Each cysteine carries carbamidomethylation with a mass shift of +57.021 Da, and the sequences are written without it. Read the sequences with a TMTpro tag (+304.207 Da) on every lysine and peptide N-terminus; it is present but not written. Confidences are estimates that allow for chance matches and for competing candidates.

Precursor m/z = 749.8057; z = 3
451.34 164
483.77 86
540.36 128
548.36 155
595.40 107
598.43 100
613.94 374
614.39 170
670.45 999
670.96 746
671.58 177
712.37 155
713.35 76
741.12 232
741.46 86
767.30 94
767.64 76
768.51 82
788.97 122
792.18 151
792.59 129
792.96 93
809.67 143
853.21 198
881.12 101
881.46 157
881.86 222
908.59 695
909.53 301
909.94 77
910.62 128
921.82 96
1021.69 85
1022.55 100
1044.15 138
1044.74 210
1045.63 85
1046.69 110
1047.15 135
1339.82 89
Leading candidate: KTQIFLPVNFK - 99%
Modified residues: only the fixed ones
Chemical formula: C89[13C]21H178N18[15N]6O24
Theoretical neutral mass: 2246.3972 Da
Precursor mass error: -0.9 ppm
Cleavages seen: 7 of 10
Precursor neutral mass: 2246.395 Da
Residues whose order the peaks leave open: K1-Q3, P7-V8
Assigned peaks: 451.34 [y1] | 483.77 [b3++] | 540.36 [b4++] | 598.43 [y2] | 613.94 [b5++] | 670.45 [b6++] | 712.37 [y3] | 713.35 [y3 M+1] | 908.59 [y5] | 909.53 [y5 M+1] | 1021.69 [y6] | 1339.82 [b6]

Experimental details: Sample: Macaca mulatta. The sample: run type: fraction series; material: seminal fluid; mixed conditions: pre-THC, moderate THC, heavy THC and post-discontinuation samples plus pooled reference. Protease: trypsin. MS/MS acquired on Orbitrap Fusion. MS2 resolution: low (0.5 m/z tolerance).